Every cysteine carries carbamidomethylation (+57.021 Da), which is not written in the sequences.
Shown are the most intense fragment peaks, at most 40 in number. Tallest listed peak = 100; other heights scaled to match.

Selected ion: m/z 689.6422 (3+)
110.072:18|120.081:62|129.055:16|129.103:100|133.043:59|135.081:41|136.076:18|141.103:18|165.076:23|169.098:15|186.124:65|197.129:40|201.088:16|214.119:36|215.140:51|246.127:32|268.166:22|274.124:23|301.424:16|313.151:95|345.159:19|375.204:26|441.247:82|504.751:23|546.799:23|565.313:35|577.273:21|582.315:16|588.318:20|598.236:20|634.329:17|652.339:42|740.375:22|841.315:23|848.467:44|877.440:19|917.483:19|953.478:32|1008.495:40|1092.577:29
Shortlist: {"NVVFHQLDICDQGSCM[Oxidation]K": "high"}
Formula: C85H135N25O29S3
Intensity explained: 31%
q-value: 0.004
Organism: Danio rerio
Precursor neutral mass: 2065.905 Da
Order not shown by the fragments: N1-V2, V3-D8, I9-C10, D11-Q12, G13-K17
Explained peaks:
- y5, 598.236
- y7, 841.315
- b2, 214.119
- b8, 953.478
- y1-H2O, 129.103
- a2, 186.124
- H immonium, 110.072
- F immonium, 120.081
- C(cam) immonium, 133.043

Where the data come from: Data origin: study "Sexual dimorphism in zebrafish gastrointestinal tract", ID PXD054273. The sample was prepared from Danio rerio. Sample conditions: material: gastrointestinal tract. Protein cleavage by trypsin. Fragmentation was carried out by HCD, with Q Exactive HF as the instrument.